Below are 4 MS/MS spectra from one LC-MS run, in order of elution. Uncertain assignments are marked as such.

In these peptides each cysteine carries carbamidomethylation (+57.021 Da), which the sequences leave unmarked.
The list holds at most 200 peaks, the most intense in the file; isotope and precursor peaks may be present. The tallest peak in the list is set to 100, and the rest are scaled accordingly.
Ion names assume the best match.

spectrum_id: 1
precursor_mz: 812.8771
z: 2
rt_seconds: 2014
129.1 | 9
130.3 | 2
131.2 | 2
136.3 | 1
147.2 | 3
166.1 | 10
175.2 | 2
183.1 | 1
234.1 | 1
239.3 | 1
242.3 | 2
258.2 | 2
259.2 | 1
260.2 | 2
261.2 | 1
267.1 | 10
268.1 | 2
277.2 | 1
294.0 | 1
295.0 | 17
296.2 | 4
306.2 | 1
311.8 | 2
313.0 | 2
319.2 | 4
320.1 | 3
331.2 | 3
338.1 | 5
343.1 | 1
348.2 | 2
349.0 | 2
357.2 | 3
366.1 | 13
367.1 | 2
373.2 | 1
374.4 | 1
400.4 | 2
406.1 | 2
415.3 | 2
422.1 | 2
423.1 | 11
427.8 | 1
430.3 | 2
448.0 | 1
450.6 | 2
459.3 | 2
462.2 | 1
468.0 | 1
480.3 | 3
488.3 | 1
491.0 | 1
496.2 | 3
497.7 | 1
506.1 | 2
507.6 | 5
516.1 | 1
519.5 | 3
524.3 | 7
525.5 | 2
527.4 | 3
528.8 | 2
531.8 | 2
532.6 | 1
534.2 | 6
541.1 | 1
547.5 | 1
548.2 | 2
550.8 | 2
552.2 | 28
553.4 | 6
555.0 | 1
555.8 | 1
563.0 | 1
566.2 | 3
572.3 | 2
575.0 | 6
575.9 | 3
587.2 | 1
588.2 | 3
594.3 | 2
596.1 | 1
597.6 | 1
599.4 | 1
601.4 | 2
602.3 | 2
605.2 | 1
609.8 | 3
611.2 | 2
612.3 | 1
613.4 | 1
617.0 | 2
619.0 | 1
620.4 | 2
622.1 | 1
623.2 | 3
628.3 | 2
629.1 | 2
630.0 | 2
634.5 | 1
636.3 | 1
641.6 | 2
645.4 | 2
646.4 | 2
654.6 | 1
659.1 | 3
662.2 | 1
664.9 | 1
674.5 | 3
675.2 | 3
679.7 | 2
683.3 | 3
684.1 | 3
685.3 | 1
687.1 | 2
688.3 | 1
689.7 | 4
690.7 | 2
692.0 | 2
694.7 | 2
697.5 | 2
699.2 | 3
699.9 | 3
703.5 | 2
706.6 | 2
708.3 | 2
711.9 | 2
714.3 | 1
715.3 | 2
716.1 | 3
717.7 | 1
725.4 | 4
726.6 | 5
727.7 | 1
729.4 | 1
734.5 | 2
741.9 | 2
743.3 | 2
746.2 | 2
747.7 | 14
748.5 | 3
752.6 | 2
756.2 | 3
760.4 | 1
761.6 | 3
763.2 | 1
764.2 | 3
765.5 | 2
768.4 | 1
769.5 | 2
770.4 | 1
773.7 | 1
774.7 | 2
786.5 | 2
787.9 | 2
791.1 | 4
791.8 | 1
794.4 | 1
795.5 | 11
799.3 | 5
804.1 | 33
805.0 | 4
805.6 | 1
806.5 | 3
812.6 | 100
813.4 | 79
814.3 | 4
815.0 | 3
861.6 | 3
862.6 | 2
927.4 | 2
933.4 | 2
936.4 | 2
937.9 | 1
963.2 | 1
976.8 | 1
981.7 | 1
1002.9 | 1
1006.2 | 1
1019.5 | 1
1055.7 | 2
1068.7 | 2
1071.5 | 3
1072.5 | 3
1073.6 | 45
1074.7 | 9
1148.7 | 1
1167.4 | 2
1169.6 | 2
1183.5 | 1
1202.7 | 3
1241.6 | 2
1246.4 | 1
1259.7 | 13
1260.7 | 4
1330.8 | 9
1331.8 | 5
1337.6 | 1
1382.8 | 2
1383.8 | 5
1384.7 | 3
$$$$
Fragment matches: y1 +K (147.2), y2 +L (260.2), y3 +A (331.2), y4 +Q (459.3), y7 +ATE (760.4), y10 +PDT (1073.6), y11 +E (1202.7), y12 +G (1259.7), y13 +A (1330.8), b1 +(+27.99)-H (166.1), b2 +E (295.0), b3 +A (366.1), b4 +G (423.1), b5 +E (552.2), b7 +PD (764.2), b9 +TA (936.4), y1-H2O (129.1), b2-H2O (277.2), b3-H2O (348.2), b5-H2O (534.2), a2 (267.1), a3 (338.1), a5 (524.3), p-H2O++ (804.1), b3 iso1 (367.1), b5 iso1 (553.4), y10 iso1 (1074.7), y12 iso1 (1260.7), y13 iso1 (1331.8)
Matches:
#1 (+27.99)-HEAGEPDTATEQALK	90%
Modified residues: formylation on the N-terminus; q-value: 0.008

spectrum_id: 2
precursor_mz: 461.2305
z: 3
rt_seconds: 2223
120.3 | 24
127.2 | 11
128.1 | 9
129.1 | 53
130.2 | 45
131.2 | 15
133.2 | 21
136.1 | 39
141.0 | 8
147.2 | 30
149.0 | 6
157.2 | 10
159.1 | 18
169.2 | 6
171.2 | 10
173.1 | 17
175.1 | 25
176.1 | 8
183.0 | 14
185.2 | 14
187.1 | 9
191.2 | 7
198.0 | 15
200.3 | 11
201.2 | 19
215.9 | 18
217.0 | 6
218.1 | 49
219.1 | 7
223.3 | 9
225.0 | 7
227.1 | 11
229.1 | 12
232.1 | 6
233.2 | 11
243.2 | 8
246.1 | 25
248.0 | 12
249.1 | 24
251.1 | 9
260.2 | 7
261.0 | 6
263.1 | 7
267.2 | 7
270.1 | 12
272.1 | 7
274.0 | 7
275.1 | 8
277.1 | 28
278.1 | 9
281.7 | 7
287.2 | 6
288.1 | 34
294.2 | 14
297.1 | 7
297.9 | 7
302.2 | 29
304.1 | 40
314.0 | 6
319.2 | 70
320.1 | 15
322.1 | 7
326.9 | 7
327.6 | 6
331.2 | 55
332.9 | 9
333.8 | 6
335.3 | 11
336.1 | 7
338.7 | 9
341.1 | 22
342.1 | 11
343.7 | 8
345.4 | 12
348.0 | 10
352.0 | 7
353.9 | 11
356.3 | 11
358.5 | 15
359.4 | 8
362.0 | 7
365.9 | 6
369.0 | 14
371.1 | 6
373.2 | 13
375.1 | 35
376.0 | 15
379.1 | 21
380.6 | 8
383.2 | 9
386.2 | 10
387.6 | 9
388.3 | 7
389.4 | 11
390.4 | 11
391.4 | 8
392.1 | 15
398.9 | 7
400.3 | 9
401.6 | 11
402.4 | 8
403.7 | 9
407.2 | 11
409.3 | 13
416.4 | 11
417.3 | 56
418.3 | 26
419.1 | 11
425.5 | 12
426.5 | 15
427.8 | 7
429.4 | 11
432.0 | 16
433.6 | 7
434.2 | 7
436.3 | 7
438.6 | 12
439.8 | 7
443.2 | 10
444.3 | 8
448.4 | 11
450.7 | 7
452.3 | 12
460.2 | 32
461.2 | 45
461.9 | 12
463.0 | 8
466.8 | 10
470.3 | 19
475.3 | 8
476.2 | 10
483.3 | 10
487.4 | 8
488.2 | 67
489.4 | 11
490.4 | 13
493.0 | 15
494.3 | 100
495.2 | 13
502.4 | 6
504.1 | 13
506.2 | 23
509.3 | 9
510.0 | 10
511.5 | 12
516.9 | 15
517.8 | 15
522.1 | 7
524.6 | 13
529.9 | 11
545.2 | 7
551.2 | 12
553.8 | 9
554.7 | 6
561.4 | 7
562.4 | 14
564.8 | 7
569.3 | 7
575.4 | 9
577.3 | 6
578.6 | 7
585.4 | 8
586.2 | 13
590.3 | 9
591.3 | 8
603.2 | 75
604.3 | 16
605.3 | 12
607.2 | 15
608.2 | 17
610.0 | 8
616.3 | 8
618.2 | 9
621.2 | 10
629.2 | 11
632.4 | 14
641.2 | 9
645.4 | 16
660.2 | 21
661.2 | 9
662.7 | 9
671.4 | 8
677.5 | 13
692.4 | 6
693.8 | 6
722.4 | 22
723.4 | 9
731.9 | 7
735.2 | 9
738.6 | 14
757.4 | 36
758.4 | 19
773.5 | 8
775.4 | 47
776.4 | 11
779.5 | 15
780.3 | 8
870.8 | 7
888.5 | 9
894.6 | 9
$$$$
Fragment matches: y1 +K (147.2), y2 +A (218.1), y3 +L (331.2), y4 +Y (494.3), y5++ +I (304.1), y6 +D (722.4), y7 +G (779.5), y9++ +AN(+0.98) (483.3), b2 +RM (288.1), b3 +E (417.3), b4 +A (488.2), b5 +N(+0.98) (603.2), b6 +G (660.2), b7 +D (775.4), b8 +I (888.5), b2-H2O (270.1), a2 (260.2), a1 or y1-H2O (129.1), imm(Y) (136.1), b4 iso1 (489.4), y4 iso1 (495.2), b5 iso1 (604.3), b6 iso1 (661.2), y6 iso1 (723.4), b7 iso1 (776.4), y7 iso1 (780.3)
Matches:
#1 RMEAN(+0.98)GDIYLAK	98%
Modified residues: deamidation on N5; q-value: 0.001

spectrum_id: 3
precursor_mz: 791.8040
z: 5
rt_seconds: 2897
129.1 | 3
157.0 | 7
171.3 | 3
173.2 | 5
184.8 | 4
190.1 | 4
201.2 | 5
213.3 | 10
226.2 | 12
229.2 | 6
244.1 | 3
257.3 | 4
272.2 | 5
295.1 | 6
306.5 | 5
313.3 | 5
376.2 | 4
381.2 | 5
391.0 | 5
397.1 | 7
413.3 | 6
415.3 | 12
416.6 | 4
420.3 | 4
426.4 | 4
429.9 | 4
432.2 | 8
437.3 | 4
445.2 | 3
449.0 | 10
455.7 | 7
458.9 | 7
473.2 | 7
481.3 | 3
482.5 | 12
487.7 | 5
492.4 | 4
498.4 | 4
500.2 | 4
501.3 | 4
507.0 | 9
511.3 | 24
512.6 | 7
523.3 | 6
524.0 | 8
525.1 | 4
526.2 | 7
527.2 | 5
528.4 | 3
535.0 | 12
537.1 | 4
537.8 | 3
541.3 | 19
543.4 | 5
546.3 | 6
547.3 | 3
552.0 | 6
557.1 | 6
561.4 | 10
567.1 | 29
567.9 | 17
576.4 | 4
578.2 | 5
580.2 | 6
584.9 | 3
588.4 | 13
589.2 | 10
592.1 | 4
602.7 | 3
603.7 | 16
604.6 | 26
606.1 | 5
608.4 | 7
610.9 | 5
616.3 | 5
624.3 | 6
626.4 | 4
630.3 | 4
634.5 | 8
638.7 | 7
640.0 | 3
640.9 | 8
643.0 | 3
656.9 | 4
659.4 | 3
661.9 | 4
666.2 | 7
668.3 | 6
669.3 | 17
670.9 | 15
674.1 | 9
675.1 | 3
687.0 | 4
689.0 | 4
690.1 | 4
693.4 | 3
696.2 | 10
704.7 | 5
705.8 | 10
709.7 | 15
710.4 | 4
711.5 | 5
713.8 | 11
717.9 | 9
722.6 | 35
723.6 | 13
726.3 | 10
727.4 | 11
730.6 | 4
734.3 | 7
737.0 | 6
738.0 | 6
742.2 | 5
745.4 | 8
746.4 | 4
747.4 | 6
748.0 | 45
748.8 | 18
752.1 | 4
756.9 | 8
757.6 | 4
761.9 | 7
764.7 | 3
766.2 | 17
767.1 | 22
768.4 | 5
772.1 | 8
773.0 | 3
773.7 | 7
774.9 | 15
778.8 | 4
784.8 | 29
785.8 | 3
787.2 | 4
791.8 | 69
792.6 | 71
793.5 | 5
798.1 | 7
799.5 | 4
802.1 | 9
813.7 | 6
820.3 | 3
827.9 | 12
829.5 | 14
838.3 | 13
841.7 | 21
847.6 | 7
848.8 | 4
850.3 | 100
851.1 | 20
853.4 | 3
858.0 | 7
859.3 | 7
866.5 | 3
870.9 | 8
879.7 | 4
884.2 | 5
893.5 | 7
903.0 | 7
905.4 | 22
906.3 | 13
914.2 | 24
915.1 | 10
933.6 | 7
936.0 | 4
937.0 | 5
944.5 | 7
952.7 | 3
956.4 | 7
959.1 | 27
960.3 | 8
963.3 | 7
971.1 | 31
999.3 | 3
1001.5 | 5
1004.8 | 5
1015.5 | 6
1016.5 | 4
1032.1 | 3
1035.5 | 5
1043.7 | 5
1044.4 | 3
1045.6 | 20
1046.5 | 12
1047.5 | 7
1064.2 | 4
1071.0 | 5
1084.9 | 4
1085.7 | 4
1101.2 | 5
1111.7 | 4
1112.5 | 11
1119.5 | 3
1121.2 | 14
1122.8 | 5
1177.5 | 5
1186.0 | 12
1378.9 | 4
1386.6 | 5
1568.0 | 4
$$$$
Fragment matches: y2 +PR (272.2), y4 +LR (541.3), y12++ (674.1), y13++ +P (722.6), y14++ +S (766.2), y17++ +QPA (914.2), y21++ (1121.2), y21+++ (748.0), b5 (616.3), b6 +E (745.4), b9 +QAT (1045.6), y7 or y16++ (850.3), b6 iso1 (746.4), b9 iso1 (1046.5)
Matches:
#1 MRQEAEQATPQSLDQPDSDQPASPAATPRPVLLRPR isolated at M+1	35%

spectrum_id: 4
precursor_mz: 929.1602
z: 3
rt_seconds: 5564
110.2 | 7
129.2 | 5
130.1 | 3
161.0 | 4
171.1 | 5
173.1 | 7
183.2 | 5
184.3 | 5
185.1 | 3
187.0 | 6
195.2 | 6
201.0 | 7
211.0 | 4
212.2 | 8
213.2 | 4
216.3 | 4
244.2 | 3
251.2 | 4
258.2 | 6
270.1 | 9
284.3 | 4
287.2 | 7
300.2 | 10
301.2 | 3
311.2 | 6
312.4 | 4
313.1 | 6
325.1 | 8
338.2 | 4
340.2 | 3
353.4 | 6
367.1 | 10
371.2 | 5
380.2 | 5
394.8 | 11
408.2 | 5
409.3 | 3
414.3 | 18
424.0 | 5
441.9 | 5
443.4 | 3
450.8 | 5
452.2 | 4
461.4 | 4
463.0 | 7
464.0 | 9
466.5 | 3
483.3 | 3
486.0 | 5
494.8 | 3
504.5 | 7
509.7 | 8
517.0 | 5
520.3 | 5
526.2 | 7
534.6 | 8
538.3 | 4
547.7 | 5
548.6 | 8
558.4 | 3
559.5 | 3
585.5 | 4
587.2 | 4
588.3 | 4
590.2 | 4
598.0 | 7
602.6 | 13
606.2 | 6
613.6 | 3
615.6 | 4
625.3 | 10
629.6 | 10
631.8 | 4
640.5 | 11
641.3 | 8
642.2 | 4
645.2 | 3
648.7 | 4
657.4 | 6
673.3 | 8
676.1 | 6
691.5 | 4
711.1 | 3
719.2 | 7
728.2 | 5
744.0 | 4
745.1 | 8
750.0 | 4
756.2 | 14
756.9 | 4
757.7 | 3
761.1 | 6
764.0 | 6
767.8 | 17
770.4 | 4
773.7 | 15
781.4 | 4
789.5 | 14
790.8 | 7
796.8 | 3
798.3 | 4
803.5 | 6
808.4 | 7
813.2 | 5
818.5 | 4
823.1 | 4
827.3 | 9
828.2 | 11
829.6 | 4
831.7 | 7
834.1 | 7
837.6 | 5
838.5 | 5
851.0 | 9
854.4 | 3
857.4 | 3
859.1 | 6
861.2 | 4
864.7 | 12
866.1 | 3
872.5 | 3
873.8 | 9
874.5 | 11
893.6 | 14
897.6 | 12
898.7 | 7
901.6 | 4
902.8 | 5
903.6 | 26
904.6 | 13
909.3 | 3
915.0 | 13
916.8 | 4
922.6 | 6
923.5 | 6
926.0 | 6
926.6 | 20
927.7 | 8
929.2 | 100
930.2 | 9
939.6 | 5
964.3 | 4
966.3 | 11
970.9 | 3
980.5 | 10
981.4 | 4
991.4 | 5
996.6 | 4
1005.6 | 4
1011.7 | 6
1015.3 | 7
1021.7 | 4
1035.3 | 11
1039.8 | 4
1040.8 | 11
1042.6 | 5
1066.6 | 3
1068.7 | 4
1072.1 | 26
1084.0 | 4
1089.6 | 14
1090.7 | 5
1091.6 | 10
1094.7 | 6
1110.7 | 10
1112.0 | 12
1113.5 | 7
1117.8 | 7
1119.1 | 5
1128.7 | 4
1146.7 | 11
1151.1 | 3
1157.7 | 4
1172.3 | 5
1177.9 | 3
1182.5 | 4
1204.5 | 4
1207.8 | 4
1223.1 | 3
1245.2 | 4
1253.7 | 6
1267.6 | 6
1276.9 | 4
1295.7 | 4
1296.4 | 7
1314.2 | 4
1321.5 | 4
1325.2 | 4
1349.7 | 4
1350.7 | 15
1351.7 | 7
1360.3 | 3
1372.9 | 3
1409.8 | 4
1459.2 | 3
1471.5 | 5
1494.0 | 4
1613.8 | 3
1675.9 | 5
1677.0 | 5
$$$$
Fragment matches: b2 +KE (258.2), b3 +L (371.2), b7 (657.4), b9 +VA (827.3), b10 +V (926.6), b10++ (464.0), b9++ or a4 (414.3), b10 iso1 (927.7)
Matches:
#1 KELAGTGVAVQVVLPGATGTEFWDVAGL	35%

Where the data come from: The sample under study is from Methylorubrum extorquens PA1. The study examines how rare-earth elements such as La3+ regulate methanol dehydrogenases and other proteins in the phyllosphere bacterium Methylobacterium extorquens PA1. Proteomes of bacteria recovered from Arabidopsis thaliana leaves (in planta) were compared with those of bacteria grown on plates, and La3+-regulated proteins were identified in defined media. Experimental condition: strain: PA1; material: bacterial cells. Enzyme: trypsin. For these measurements the instrument was Orbitrap Fusion and fragmentation was done by HCD. Low-resolution MS/MS; allow 0.5 m/z on fragment masses.